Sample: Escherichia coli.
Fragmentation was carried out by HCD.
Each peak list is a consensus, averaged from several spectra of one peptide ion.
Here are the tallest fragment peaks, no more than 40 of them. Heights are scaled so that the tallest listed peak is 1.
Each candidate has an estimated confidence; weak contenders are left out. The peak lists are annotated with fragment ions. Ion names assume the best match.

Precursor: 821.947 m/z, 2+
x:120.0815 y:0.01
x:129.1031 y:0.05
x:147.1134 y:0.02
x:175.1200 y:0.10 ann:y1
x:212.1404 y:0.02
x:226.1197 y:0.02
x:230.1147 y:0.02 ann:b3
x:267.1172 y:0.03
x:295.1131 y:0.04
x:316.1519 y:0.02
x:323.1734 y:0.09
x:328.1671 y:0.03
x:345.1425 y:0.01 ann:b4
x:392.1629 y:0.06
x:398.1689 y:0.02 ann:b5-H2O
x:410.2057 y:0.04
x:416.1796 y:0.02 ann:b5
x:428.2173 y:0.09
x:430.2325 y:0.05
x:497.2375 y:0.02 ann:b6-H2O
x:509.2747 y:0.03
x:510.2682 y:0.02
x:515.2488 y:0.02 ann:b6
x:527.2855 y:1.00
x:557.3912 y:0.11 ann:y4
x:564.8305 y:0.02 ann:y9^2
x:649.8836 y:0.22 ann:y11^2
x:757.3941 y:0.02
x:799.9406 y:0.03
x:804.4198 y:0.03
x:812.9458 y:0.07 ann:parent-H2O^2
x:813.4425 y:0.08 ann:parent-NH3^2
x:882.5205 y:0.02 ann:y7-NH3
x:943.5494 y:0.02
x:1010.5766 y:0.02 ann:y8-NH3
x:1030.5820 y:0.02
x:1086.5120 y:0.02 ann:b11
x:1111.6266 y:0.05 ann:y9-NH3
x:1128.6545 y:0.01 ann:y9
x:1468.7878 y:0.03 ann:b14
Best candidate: GTADAVTQNLDIIRR (highly likely, 90%)
Chemical formula: C68H119N23O24; Calculated monoisotopic mass: 1641.8798 Da; Matched intensity: 33%; Bond coverage: 6 of 14; Protein: Glucose-1-phosphate adenylyltransferase (glgC, P0A6V1); Protein's organism: Escherichia coli; Order not fixed by the main ion series: G1-A3, T7-D11, I12-R14